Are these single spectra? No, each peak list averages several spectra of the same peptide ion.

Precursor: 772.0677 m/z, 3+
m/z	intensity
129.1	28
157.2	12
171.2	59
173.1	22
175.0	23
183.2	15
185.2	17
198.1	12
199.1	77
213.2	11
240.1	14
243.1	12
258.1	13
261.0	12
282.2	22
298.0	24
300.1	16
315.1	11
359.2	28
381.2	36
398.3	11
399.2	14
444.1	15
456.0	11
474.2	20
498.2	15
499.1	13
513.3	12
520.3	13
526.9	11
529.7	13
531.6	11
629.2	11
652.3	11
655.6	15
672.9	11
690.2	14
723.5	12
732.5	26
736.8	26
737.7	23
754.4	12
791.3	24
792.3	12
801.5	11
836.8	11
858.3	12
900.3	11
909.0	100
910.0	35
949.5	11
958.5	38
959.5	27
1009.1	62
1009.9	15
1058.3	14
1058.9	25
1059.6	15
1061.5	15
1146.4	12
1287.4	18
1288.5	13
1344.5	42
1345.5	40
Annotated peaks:
m/z 175.0: y1 +R
m/z 359.2: y3 +AL
m/z 474.2: y4 +D
m/z 690.2: y6 +TD
m/z 791.3: y7 +T
m/z 1061.5: y11
m/z 1287.4: y13 +PE
m/z 1344.5: y14 +G
m/z 672.9: y14 2+
m/z 736.8: y15 2+ +K
m/z 801.5: y16 2+ +E
m/z 836.8: y17 2+ +A
m/z 909.0: y19 2+ +GS
m/z 958.5: y20 2+ +V
m/z 1009.1: y21 2+ +T
m/z 1058.9: y22 2+ +V
m/z 199.1: b2 +VV
m/z 298.0: b3 +V
m/z 399.2: b4 +T
m/z 498.2: b5 +V
m/z 949.5: y20-H2O 2+
m/z 381.2: b4-H2O
m/z 171.2: a2
m/z 792.3: y7 isotope
m/z 1288.5: y13 isotope
m/z 1345.5: y14 isotope
Peptide: VVVTVGSAEKGPEGGGVTTDDALR, probability 99%
Chemical formula: C97H164N28O37; Monoisotopic mass: 2313.1812 Da; Explained intensity: 57%; Residues whose order the peaks leave open: G6-S7, P12-E13, G14-V17, T19-D20, A22-L23

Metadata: The sample is from Zea mays. Fragmentation was carried out by HCD. Low-resolution MS/MS; allow 0.5 m/z on fragment masses.